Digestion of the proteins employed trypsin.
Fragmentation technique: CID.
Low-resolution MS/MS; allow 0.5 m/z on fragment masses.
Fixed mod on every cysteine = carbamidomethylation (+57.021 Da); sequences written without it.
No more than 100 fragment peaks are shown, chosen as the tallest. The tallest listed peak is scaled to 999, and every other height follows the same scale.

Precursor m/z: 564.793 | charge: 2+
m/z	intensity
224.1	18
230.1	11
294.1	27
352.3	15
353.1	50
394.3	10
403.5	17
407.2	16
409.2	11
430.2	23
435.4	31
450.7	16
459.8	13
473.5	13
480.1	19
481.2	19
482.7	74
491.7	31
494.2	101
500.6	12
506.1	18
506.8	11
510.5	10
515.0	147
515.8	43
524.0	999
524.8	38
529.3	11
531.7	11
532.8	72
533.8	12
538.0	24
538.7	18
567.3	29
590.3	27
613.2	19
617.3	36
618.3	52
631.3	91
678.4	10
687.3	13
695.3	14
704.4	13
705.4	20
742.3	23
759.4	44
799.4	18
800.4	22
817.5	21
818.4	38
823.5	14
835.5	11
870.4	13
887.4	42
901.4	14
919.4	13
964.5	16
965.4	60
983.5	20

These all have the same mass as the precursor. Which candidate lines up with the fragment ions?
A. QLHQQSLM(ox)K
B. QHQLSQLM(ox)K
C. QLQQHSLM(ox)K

Option: C; peptide: QLQQHSLM(ox)K.

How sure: almost certain, 99%
Marked peaks: 294.1 -> y2; 353.1 -> b3-NH3; 494.2 -> y4; 617.3 -> b5-H2O; 618.3 -> b5-NH3; 631.3 -> y5; 742.3 -> y6-NH3; 759.4 -> y6; 817.5 -> b7-H2O; 818.4 -> b7-NH3; 887.4 -> y7; 965.4 -> b8-NH3; 983.5 -> y8-NH3